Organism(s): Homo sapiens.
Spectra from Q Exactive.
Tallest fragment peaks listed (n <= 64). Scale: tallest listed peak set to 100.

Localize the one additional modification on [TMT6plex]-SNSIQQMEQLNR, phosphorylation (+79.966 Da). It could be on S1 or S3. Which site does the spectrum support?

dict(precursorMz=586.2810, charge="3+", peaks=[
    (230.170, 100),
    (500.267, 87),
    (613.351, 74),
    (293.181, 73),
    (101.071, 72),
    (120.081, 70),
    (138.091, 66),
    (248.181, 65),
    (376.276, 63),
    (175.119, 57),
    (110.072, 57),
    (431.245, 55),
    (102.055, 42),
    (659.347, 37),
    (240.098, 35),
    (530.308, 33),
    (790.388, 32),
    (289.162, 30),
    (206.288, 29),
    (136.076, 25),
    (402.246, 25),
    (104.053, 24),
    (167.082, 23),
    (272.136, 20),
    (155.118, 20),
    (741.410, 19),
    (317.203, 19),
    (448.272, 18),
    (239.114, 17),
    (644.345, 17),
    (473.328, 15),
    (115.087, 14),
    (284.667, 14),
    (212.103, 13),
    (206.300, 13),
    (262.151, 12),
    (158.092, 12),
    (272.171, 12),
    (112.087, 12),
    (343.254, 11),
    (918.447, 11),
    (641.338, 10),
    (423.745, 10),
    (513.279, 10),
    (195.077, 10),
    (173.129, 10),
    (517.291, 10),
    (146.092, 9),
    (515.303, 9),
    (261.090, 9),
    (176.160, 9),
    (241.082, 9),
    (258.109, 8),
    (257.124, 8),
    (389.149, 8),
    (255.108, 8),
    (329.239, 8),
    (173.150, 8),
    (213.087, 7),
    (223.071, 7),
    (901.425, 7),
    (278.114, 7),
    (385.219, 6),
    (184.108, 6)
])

The ion evidence from b1 at 317.203 and b2 at 431.245 matches a modified S3 and not a modification on S1. Assigned site S3: [TMT6plex]-SNS[Phospho]IQQMEQLNR.

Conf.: firm
Identified fragments: 230.170 = tag ion; 500.267 = b3-H3PO4; 613.351 = b4-H3PO4; 101.071 = imm(Q); 175.119 = y1; 431.245 = b2; 102.055 = imm(E); 659.347 = y5; 530.308 = y4; 790.388 = y6; 289.162 = y2; 402.246 = y3; 104.053 = imm(M); 272.136 = y2-NH3; 741.410 = b5-H3PO4; 317.203 = b1; 158.092 = y1-NH3; 112.087 = imm(R-NH3); 918.447 = y7; 641.338 = y5-H2O; 513.279 = y4-NH3; 389.149 = int QME; 901.425 = y7-NH3; 385.219 = y3-NH3